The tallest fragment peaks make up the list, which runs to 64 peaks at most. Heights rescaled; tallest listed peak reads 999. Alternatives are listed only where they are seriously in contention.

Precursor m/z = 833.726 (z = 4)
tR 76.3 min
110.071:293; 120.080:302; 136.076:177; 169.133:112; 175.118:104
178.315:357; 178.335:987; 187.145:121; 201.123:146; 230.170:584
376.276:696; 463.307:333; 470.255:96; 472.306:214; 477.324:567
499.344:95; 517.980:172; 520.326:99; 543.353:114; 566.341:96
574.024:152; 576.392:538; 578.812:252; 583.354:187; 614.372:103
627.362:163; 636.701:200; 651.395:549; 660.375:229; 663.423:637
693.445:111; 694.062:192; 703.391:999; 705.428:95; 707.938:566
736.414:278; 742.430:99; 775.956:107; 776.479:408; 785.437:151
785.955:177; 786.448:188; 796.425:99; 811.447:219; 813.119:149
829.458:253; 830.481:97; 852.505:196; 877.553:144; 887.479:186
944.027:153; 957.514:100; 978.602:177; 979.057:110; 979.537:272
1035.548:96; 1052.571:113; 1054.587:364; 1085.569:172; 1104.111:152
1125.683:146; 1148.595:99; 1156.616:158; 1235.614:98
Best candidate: [+229.1629]-K[+229.1629]QLDSTIGIHPVC[+57.0215]AEVFTTLSVTK[+229.1629] (confidence 0.99)
PTMs: a TMT 6/10/11-plex tag on the N-terminus, a TMT 6/10/11-plex tag on K1, carbamidomethylation on C13 and a TMT 6/10/11-plex tag on K24
Chemical formula: C141[13C]12H254N33[15N]3O43S
Matched intensity: 54%
Cleavages seen: 16 of 23
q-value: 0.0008
Protein: Thioredoxin reductase 1, cytoplasmic (TXNRD1, Q16881)
Organism: Homo sapiens
Observed mass: 3330.875 Da
Matched peaks:
imm. H: 110.071
imm. F: 120.080
int(LS): 201.123
whole tag: 230.170
y1: 376.276
b4++: 472.306
y2: 477.324
b10+++: 517.980
b6++: 566.341
y3: 576.392
b12+++: 583.354
b7-NH3++: 614.372
b13+++: 636.701
b8++: 651.395
b14+++: 660.375
y4: 663.423
b15+++: 703.391
b9++: 707.938
b16+++: 736.414
b17+++: 785.437
y6: 877.553
y7: 978.602
b15++: 1054.587
b16++: 1104.111
y8: 1125.683

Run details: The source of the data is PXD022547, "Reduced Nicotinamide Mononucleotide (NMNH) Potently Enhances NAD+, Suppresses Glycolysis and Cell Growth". The sample was obtained from Homo sapiens. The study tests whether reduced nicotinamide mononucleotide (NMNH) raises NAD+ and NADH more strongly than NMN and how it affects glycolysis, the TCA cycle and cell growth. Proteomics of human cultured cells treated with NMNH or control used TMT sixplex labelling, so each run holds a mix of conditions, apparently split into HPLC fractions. The proteins were cleaved with trypsin. The mass spectrometer used was Orbitrap Fusion Lumos, with HCD as the fragmentation method.